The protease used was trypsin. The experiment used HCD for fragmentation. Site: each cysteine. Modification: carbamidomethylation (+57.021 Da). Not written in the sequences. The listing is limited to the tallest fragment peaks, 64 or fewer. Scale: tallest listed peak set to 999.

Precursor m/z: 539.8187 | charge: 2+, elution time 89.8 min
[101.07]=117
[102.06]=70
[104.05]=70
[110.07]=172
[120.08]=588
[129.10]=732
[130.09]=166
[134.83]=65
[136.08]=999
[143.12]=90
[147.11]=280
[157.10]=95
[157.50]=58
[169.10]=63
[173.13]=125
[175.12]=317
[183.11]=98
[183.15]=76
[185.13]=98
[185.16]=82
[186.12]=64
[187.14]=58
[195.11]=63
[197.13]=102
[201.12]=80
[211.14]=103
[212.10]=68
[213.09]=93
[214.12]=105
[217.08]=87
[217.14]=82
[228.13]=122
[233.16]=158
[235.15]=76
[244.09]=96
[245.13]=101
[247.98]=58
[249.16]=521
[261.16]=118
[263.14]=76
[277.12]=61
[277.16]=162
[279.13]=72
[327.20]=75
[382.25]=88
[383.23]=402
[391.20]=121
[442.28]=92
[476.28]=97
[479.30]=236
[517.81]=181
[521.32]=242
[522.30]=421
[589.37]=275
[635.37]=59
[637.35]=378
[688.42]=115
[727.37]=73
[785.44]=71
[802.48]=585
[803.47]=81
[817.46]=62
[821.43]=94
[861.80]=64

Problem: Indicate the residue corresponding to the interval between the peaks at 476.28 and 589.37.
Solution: The step is 113.09; leucine or isoleucine (L/I) has residue mass 113.08 and matches it.

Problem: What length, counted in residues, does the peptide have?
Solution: Length: 9 residues.

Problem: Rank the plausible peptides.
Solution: YINVLSITR, 0.99

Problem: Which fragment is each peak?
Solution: [(175.12, "y1"), (476.28, "y4"), (589.37, "y5"), (688.42, "y6"), (802.48, "y7"), (277.16, "b2"), (391.20, "b3"), (803.47, "b7"), (785.44, "b7-H2O"), (249.16, "a2"), (327.20, "INV internal"), (136.08, "immonium Y")]

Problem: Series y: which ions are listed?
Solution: y1, y4, y5, y6 and y7.

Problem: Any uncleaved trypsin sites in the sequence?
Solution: No missed cleavages.

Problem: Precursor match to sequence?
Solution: From the calculated m/z, 539.8164, an error of +4.3 ppm follows.